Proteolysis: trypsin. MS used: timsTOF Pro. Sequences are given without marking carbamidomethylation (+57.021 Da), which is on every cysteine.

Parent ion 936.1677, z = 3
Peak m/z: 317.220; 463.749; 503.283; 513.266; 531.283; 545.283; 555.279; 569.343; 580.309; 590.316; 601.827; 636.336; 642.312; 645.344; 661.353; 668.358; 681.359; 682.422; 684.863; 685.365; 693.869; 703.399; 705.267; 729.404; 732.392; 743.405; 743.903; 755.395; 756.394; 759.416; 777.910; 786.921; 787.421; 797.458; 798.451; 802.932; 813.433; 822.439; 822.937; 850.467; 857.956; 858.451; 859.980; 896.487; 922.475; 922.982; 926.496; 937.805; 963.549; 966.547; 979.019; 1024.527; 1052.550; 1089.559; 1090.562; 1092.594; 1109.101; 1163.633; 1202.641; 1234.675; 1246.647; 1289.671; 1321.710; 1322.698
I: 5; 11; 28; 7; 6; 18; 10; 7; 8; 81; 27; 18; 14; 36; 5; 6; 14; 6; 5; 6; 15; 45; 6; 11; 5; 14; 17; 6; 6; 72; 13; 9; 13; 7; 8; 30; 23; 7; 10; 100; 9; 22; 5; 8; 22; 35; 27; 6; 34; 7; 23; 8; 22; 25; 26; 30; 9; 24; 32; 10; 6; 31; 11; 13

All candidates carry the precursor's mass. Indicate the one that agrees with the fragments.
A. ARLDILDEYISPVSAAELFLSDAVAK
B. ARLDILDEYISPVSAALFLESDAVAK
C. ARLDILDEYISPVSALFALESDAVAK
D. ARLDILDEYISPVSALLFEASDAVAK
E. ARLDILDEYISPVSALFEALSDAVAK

Final answer: A, ARLDILDEYISPVSAAELFLSDAVAK.

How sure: 99%
Assigned peaks: 317.220 y3, 463.749 b8²⁺, 503.283 y5, 545.283 b9²⁺, 555.279 int(PVSAAE), 569.343 b5, 590.316 y6, 601.827 b10²⁺, 636.336 b11-H2O²⁺, 645.344 b11²⁺, 661.353 y13²⁺, 682.422 b6, 684.863 b12-H2O²⁺, 685.365 b12-NH3²⁺, 693.869 b12²⁺, 703.399 y7, 743.405 b13²⁺, 743.903 b13²⁺ isotope, 759.416 y15²⁺, 777.910 b14-H2O²⁺, 786.921 b14²⁺, 787.421 b14²⁺ isotope, 797.458 b7, 802.932 y16²⁺, 813.433 b15-H2O²⁺, 822.439 b15²⁺, 822.937 b15²⁺ isotope, 850.467 y8, 857.956 b16²⁺, 922.475 b17²⁺, 922.982 b17²⁺ isotope, 926.496 b8, 963.549 y9, 979.019 b18²⁺, 1052.550 b19²⁺, 1089.559 b9, 1090.562 b9 isotope, 1092.594 y10, 1109.101 b20²⁺, 1163.633 y11, 1202.641 b10, 1234.675 y12, 1289.671 b11, 1321.710 y13